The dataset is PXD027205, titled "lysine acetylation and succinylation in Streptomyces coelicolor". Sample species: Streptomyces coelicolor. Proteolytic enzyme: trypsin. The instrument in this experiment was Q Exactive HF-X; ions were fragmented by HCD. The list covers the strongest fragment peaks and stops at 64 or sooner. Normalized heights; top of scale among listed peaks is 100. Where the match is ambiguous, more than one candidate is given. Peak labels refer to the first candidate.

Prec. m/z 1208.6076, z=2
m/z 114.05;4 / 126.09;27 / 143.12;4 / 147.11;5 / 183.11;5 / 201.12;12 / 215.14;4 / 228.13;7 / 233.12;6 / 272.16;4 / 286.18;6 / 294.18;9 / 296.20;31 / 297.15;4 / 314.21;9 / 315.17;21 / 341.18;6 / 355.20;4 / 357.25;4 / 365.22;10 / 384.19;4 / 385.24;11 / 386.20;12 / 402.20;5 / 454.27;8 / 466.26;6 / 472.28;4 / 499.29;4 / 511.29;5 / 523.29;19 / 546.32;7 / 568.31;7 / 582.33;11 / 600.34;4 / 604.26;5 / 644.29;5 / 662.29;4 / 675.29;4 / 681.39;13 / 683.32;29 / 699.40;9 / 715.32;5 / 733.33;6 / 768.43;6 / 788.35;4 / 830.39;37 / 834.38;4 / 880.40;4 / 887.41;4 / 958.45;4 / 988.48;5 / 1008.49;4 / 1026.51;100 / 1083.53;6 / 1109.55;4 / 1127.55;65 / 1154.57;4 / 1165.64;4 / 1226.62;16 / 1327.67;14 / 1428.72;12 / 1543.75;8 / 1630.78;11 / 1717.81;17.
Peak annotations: 147.11 [y1 +K]; 294.18 [y2 +F]; 365.22 [y3 +A]; 466.26 [y4 +T]; 523.29 [y5 +G]; 683.32 [y6 +C[Carbamidomethyl]]; 830.39 [y7 +F]; 1026.51 [y9 +PV]; 1127.55 [y10 +T]; 1226.62 [y11 +V]; 1327.67 [y12 +T]; 1428.72 [y13 +T]; 1543.75 [y14 +D]; 1630.78 [y15 +S]; 1717.81 [y16 +S]; 201.12 [b2 +VT]; 314.21 [b3 +I]; 385.24 [b4 +A]; 472.28 [b5 +S]; 699.40 [b7 +GK[Acetyl]]; 1008.49 [y9-H2O]; 1109.55 [y10-H2O]; 183.11 [b2-H2O]; 296.20 [b3-H2O]; 454.27 [b5-H2O]; 511.29 [b6-H2O]; 681.39 [b7-H2O]; 357.25 [a4]; 215.14 [int TI]; 228.13 [int GK[Acetyl]]; 272.16 [int IAS]; 286.18 [int TIA]; 297.15 [int SGK[Acetyl]-H2O]; 315.17 [int SGK[Acetyl]]; 386.20 [int ASGK[Acetyl]]; 402.20 [int SGK[Acetyl]S]; 662.29 [int PVFC[Carbamidomethyl]GT]; 126.09 [K(ac)-NH3 immonium]; 143.12 [K(ac) immonium]
Possible sequences:
  VTIASGK[Acetyl]SSDTTVTPVFC[Carbamidomethyl]GTAFK | 99%
Modifications: acetylation on K7 and carbamidomethylation on C18
Chemical formula: C106H170N26O36S
Monoisotopic mass: 2415.1992 Da
Mass error: +0.6 ppm
Matched intensity: 83%
Bond coverage: 19 of 22
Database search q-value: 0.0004
From protein: Elongation factor G 1 (fusA, P40173)
Location: 254-276
Taxon: Streptomyces coelicolor